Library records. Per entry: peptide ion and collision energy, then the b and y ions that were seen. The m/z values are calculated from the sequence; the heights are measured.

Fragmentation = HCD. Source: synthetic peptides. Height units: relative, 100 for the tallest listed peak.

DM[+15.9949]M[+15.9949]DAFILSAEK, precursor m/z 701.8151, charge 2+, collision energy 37
434.225[100] [y_4]
263.070[75] [b_2]
547.309[70] [y_5]
147.113[39] [y_1]
347.193[38] [y_3]
660.393[33] [y_6]
807.461[32] [y_7]
276.155[30] [y_2]
993.525[19] [y_9]
878.498[17] [y_8]
410.105[12] [b_3]
525.132[12] [b_4]
596.169[9] [b_5]
743.237[5] [b_6]
1140.561[4] [y_10]
856.322[2] [b_7]

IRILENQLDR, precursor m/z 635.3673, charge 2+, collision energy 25
175.119[100] [y_1]
1095.616[86] [b_9]
645.331[37] [y_5]
625.403[35] [b_5]
1000.542[27] [y_8]
270.192[15] [b_2]
887.458[13] [y_7]
774.374[5] [y_6]
867.505[5] [b_7]
980.589[5] [b_8]
496.361[4] [b_4]
290.146[3] [y_2]
383.277[3] [b_3]
403.230[3] [y_3]
434.256[3] [b_7++]
531.289[3] [y_4]
578.825[3] [y_9++]
739.446[3] [b_6]
500.775[2] [y_8++]
548.311[2] [b_9++]

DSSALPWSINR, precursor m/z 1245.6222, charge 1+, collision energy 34
1130.595[100] [y_10]
175.119[44] [y_1]
772.410[23] [y_6]
361.135[17] [b_4]
474.219[15] [b_5]
289.162[9] [y_2]
885.494[8] [y_7]
489.278[7] [y_4]
956.531[6] [y_8]
1043.563[6] [y_9]
844.384[5] [b_8]